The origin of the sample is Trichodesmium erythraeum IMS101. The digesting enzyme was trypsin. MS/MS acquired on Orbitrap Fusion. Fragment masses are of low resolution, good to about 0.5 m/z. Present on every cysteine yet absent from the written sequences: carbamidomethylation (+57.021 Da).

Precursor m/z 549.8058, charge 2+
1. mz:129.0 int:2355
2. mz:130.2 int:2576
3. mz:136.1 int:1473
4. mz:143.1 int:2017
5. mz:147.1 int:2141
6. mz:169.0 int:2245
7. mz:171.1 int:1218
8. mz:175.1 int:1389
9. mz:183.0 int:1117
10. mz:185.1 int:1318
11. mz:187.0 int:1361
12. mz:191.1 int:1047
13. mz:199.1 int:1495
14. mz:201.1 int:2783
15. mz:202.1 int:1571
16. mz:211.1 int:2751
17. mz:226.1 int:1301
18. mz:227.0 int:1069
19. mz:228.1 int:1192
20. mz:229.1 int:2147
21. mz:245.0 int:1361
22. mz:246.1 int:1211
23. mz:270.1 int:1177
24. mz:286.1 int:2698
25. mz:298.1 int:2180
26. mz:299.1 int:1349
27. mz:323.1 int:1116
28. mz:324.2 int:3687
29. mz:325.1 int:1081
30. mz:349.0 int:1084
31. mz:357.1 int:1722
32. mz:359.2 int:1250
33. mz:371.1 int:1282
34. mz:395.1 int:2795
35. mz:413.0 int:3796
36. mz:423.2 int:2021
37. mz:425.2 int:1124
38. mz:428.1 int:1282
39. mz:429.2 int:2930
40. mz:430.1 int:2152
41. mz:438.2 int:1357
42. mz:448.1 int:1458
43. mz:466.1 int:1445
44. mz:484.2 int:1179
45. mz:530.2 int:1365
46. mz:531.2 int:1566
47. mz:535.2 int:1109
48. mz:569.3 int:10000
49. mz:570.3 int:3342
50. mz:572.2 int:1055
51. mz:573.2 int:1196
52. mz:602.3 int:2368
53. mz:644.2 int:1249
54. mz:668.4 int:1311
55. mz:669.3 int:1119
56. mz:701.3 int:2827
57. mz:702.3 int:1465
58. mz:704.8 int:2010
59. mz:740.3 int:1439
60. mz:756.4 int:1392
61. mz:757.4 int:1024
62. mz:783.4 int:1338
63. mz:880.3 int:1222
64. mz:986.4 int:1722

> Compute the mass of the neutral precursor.
From (m/z − 1.00728) × 2 we get 1097.597 Da.

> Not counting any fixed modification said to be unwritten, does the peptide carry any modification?
Negative.

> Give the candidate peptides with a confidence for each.
1. EGEDVPLIVK (very strong, 99%)

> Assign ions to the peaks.
569.3 -> y5, 413.0 -> b4-18, 570.3 -> y5 M+1, 129.0 -> y1-18, 169.0 -> b2-18, 298.1 -> b3-18, 147.1 -> y1, 740.3 -> b7, 530.2 -> b5, 187.0 -> b2, 783.4 -> y7, 668.4 -> y6, 359.2 -> y3, 228.1 -> y2-18